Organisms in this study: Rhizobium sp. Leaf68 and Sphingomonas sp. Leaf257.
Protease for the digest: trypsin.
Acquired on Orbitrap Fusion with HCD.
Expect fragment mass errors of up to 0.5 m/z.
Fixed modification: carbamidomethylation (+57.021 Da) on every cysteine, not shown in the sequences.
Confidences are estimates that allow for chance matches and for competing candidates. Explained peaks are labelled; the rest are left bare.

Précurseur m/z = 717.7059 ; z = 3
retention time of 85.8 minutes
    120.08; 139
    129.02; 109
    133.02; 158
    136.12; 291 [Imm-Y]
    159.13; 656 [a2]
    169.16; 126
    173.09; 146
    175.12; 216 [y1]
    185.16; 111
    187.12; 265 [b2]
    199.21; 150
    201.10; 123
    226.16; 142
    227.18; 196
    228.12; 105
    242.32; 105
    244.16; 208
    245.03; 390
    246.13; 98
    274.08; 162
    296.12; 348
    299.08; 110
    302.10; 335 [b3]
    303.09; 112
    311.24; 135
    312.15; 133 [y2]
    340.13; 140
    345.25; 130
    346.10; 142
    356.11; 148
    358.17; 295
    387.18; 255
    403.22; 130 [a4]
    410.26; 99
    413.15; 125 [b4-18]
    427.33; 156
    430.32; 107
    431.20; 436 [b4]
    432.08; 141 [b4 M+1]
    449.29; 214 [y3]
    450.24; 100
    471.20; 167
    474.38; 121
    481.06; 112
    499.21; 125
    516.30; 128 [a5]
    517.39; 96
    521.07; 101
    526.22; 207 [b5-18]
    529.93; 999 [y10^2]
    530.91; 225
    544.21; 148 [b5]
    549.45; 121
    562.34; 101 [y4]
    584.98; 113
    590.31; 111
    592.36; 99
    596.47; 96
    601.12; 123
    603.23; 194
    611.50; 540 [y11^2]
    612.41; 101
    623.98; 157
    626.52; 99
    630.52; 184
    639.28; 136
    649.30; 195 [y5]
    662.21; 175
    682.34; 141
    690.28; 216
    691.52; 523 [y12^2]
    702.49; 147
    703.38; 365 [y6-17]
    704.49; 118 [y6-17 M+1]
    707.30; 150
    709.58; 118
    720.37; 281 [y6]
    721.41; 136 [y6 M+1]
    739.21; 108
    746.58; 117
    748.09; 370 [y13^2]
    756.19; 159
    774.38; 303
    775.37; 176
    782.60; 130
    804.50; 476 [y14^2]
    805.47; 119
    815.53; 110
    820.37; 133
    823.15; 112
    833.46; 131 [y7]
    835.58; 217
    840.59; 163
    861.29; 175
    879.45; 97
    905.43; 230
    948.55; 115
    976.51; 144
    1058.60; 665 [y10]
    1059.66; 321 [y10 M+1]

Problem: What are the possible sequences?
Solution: SVDEILLCYPGAIASLHHR (99%)

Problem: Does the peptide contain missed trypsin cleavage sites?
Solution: None were missed.

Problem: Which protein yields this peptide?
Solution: Serine O-acetyltransferase (N4G62_07560, A0ABU5LPN2, Sphingomonas sanguinis), residues 146 to 164.

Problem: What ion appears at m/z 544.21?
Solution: At m/z 544.21 the ion is b5, which denotes the first 5 residues (SVDEI), charge 1+.